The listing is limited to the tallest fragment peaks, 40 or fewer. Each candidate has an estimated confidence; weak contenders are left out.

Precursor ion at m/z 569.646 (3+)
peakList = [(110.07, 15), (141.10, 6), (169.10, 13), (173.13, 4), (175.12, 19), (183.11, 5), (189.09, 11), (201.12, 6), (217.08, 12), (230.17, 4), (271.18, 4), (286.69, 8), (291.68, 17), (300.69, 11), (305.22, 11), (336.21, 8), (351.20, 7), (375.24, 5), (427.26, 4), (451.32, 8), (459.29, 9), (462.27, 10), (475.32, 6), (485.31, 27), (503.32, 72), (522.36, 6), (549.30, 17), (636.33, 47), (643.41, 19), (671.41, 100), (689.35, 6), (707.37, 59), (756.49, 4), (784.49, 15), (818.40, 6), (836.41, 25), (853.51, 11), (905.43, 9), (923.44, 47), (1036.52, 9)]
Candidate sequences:
- [TMTpro]-PTPALSEASSSSIR: near certain, 99%
Monoisotopic mass: 1705.9171 Da
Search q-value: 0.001
Order not fixed by the main ion series: P1-T2, P3-A4, S12-I13
Identified fragments:
m/z 141.10: internal PA-CO
m/z 169.10: internal PA
m/z 173.13: internal LS-CO
m/z 175.12: y1
m/z 183.11: internal LS-H2O
m/z 189.09: internal SE-CO
m/z 201.12: internal LS
m/z 217.08: internal SE
m/z 271.18: y2-NH3
m/z 305.22: cleaved tag
m/z 375.24: y3
m/z 462.27: y4
m/z 475.32: a2
m/z 485.31: b2-H2O
m/z 503.32: b2
m/z 549.30: y5
m/z 636.33: y6
m/z 643.41: a4
m/z 671.41: b4
m/z 689.35: y7-H2O
m/z 707.37: y7
m/z 756.49: a5
m/z 784.49: b5
m/z 818.40: y8-H2O
m/z 836.41: y8
m/z 853.51: b6-H2O
m/z 905.43: y9-H2O
m/z 923.44: y9
m/z 1036.52: y10

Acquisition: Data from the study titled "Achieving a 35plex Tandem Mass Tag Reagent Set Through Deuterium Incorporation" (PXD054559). Organism(s): Homo sapiens. The proteins underwent trypsin digestion. Note that fragmentation was by HCD.